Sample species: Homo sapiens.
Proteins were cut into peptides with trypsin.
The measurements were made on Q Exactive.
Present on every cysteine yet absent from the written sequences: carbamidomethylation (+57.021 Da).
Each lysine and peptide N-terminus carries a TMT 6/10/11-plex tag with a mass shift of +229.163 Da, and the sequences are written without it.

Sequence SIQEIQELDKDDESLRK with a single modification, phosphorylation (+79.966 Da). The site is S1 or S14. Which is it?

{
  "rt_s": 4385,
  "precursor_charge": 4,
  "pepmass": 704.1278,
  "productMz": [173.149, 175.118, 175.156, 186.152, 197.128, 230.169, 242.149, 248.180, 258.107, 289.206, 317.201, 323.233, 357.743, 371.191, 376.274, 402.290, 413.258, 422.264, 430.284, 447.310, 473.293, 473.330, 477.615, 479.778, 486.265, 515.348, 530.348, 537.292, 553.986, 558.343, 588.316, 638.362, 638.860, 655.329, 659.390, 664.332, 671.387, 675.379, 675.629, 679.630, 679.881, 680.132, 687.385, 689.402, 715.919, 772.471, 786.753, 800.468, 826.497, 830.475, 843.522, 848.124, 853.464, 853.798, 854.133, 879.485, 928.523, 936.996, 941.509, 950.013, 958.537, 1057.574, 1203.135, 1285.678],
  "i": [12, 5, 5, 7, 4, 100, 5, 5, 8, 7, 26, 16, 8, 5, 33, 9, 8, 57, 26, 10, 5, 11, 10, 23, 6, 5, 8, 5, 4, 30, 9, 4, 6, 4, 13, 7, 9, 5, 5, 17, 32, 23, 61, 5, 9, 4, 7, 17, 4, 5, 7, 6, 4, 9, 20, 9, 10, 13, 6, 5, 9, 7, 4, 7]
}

Checked against b2+ at 430.284, b3+ at 558.343 and b4+ at 687.385: S14 fits, no fit for S1. The modification is on S14: SIQEIQELDKDDES[+79.9663]LRK.

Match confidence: secure, 99%
Fragment matches: 376.274 [y1+] | 323.233 [y3++] | 317.201 [b1+] | 430.284 [b2+] | 558.343 [b3+] | 687.385 [b4+] | 800.468 [b5+] | 928.523 [b6+] | 1057.574 [b7+] | 1285.678 [b9+] | 879.485 [b11++] | 936.996 [b12++] | 515.348 [y2-NH3+] | 357.743 [y4-H3PO4++] | 843.522 [y5-H3PO4+] | 422.264 [y5-H3PO4++] | 479.778 [y6-H3PO4++] | 537.292 [y7-H3PO4++] | 715.919 [y8-H3PO4++] | 289.206 [a1+] | 402.290 [a2+] | 530.348 [a3+] | 659.390 [a4+] | 772.471 [a5+] | 679.630 [p-H3PO4++++] | 242.149 [IQ internal] | 258.107 [QE internal] | 371.191 [IQE internal] | 473.293 [DK internal] | 588.316 [DKD internal] | 230.169 [intact tag] | 679.881 [p-H3PO4++++ iso1] | 680.132 [p-H3PO4++++ iso2]